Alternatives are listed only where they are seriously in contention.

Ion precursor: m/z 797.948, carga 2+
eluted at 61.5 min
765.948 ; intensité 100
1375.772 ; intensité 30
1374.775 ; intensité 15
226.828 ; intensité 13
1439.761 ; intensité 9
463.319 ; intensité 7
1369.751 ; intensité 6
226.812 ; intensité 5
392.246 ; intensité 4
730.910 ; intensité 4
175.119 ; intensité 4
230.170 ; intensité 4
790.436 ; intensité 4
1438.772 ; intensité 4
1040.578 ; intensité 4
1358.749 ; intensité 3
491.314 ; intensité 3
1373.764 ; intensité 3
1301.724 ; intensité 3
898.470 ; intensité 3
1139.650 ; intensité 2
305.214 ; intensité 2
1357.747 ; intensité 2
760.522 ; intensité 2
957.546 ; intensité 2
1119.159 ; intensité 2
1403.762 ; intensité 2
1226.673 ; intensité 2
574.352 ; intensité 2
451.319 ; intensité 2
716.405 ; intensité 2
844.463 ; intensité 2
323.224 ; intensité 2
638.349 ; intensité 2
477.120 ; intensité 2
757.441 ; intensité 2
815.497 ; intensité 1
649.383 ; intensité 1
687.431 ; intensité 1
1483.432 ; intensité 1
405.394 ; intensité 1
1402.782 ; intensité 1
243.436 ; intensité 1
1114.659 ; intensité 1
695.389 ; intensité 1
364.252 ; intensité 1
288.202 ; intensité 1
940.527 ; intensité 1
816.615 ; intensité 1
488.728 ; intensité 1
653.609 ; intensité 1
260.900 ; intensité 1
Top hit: [TMTpro]-SVM[Oxidation]LQSLNNIR
Assignment confidence: strong, 90%
Could also be: none found
Molecular formula: C61[13C]7H120N18[15N]2O21S | Calculated mass: 1593.8833 Da | Backbone bonds with an ion: 7 of 10 | Residues the ladder does not order: S6-N9
Peaks accounted for:
- y1+, 175.119
- y2+, 288.202
- intact tag, 305.214
- a1+, 364.252
- b1+, 392.246
- a2+, 463.319
- b2+, 491.314
- b3-CH4SO+, 574.352
- b3+, 638.349
- b4-CH4SO+, 687.431
- y6+, 716.405
- p-CH4SO++, 765.948
- b5-CH4SO+, 815.497
- y7+, 844.463
- y8-NH3+, 940.527
- y8+, 957.546
- y9-CH4SO+, 1040.578
- y10-CH4SO+, 1139.650
- b10-NH3+, 1403.762

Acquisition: Digestion protease: trypsin. The spectra were recorded on Orbitrap Fusion Lumos.